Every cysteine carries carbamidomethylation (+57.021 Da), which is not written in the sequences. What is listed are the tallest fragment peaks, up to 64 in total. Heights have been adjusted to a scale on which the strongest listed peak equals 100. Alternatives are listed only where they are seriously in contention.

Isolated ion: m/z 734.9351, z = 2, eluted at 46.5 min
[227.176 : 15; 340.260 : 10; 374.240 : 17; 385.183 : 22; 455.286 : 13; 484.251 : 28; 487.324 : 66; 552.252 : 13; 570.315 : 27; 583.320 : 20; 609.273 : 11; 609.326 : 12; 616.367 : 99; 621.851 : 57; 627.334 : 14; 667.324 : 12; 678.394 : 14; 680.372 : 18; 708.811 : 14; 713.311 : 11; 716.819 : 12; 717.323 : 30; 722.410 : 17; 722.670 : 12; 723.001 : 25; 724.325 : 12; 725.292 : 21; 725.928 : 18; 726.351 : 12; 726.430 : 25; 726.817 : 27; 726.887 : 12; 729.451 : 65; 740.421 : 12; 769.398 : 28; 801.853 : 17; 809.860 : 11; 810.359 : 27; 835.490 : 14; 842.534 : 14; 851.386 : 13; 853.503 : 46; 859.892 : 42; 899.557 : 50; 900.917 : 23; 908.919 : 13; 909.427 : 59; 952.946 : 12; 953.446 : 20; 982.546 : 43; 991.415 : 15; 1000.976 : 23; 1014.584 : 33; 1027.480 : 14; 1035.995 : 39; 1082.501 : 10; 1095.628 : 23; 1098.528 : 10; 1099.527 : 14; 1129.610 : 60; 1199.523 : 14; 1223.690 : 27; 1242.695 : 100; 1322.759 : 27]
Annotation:
- 374.24: y(3) +QVK
- 487.32: y(4) +L
- 616.37: y(5) +E
- 729.45: y(6) +I
- 842.53: y(7) +L
- 899.56: y(8) +G
- 1014.58: y(9) +D
- 1129.61: y(10) +D
- 1242.70: y(11) +L
- 621.85: y(11)^2
- 678.39: y(12)^2 +L
- 227.18: b(2) +IL
- 340.26: b(3) +L
- 455.29: b(4) +D
- 570.32: b(5) +D
- 627.33: b(6) +G
- 740.42: b(7) +L
- 853.50: b(8) +I
- 982.55: b(9) +E
- 1095.63: b(10) +L
- 1223.69: b(11) +Q
- 1322.76: b(12) +V
- 609.33: b(6)-18
- 722.41: b(7)-18
- 835.49: b(8)-18
- 725.93: precursor-18^2
- 726.43: precursor-18^2 13C
Best hit: ILLDDGLIELQVK (prob. 99%)
Elemental formula: C67H117N15O21 | Calculated monoisotopic mass: 1467.8548 Da | Cleavages seen: 12 of 12 | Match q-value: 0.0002 | Protein: Pyruvate kinase (pyk, Q99TG5) | Protein positions: 121-133 | Protein's organism: Staphylococcus aureus | Measured neutral mass: 1467.856 Da | Termini: one end was not made by the enzyme

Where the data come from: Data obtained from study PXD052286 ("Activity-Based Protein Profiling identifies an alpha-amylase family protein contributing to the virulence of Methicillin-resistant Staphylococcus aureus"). The biological material was derived from Staphylococcus aureus. Sample conditions: strain: USA300 JE2; material: cells; medium: tryptic soy agar with 100 mM MgCl2; time: 24 h growth; extract: streptavidin enrichment of probe-labelled proteins. The proteins were cleaved with trypsin. The peptide ions were fragmented by CID; the mass spectrometer was LTQ Orbitrap.